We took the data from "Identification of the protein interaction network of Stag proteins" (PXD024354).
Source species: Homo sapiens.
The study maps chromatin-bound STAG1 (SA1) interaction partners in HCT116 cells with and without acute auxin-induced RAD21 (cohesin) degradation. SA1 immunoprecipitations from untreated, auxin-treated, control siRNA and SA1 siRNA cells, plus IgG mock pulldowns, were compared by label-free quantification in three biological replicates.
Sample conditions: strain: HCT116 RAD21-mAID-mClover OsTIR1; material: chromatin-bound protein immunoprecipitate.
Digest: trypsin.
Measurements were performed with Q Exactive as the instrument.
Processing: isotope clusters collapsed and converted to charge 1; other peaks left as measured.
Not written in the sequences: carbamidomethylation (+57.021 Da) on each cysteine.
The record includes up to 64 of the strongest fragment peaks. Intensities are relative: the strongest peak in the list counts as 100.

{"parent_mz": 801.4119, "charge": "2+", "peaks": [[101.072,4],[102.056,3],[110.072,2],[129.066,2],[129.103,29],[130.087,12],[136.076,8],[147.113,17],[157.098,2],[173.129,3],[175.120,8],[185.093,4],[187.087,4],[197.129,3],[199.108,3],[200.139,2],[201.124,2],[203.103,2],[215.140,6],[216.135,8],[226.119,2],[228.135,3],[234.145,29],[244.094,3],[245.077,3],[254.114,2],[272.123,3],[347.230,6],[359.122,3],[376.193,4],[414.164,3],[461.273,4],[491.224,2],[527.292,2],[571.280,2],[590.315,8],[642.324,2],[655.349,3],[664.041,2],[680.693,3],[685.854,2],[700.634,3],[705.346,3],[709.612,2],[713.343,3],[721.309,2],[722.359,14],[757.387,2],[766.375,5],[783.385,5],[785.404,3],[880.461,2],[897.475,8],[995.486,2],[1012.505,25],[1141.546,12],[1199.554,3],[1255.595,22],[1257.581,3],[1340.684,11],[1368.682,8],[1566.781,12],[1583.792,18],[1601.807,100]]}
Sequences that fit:
- EIQRQELDENISK | confident, 99%
Formula: C66H112N20O26
Calculated mass: 1600.8057 Da
Mass error: +2.2 ppm
Matched intensity: 69%
Backbone bonds with an ion: 8 of 12
Protein match: Probable helicase senataxin (SETX, Q7Z333)
Protein positions: 2106-2118
Protein's organism: Homo sapiens
Precursor neutral mass: 1600.809 Da
Residues whose order the peaks leave open: E1-R4, E6-L7
Fragment assignments: 147.11 is y1, 234.15 is y2, 347.23 is y3, 461.27 is y4, 590.32 is y5, 705.35 is y6, 527.29 is b4, 655.35 is b5, 897.48 is b7, 1012.51 is b8, 1141.55 is b9, 571.28 is b9^2, 1255.60 is b10, 1368.68 is b11, 129.10 is y1-H2O, 130.09 is y1-NH3, 216.14 is y2-H2O, 766.38 is b6-H2O, 880.46 is b7-NH3, 995.49 is b8-NH3, 102.06 is a1, 215.14 is a2, 1340.68 is a11, 1601.81 is precursor, 359.12 is DEN internal, 101.07 is immonium Q